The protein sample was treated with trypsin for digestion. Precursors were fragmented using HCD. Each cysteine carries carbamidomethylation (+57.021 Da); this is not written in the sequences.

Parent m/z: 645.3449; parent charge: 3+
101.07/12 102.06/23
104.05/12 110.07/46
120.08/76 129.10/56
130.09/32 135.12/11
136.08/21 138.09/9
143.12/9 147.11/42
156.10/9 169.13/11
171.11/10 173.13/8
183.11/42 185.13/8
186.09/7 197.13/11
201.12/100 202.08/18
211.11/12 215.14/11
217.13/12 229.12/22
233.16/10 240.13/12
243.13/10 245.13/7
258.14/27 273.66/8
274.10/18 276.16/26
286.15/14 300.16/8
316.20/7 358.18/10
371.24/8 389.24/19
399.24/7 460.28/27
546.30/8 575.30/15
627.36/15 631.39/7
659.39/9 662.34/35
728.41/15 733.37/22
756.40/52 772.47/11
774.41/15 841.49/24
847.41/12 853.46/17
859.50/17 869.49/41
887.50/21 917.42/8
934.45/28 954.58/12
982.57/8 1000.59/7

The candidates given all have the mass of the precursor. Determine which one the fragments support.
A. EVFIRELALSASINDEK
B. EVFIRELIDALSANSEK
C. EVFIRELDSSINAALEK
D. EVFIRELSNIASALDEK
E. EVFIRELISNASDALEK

Option E, EVFIRELISNASDALEK.

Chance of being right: 99%
Identified fragments:
a1: 102.06
immonium F: 120.08
y1-H2O: 129.10
y1-NH3: 130.09
y1: 147.11
int(AL): 185.13
int(NA): 186.09
a2: 201.12
int(SN): 202.08
b2-H2O: 211.11
int(EL-CO): 215.14
b2: 229.12
int(EL): 243.13
y2-H2O: 258.14
int(ASD): 274.10
y2: 276.16
int(RE): 286.15
int(DAL): 300.16
b3-H2O: 358.18
y3: 389.24
int(IRE): 399.24
y4: 460.28
int(FIRE): 546.30
y5: 575.30
b5-H2O: 627.36
y6: 662.34
y7: 733.37
b6-H2O: 756.40
b6: 774.41
y8: 847.41
y15(2+): 853.46
a7: 859.50
b7-H2O: 869.49
b7: 887.50
y9-NH3: 917.42
y9: 934.45
b8-H2O: 982.57
b8: 1000.59